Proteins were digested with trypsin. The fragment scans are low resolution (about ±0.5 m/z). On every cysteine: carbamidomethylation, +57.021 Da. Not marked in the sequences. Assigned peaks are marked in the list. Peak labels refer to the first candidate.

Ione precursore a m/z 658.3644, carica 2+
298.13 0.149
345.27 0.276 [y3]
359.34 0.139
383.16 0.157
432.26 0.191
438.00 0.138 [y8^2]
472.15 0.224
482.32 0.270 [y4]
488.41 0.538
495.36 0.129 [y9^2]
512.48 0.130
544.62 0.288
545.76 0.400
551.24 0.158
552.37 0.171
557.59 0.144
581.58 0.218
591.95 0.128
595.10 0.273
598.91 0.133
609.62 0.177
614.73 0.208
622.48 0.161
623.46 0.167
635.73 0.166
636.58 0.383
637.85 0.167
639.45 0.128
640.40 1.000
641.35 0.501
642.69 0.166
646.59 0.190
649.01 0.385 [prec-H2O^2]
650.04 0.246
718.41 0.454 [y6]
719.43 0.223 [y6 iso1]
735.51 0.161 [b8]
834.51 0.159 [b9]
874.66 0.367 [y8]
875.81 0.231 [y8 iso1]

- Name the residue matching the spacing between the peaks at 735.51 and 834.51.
  Gap 99.00: valine (V), residue mass 99.07.

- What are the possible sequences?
  1) GAVVDGVHVHAVR (confidence 0.99)

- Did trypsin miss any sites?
  Missed sites: 0.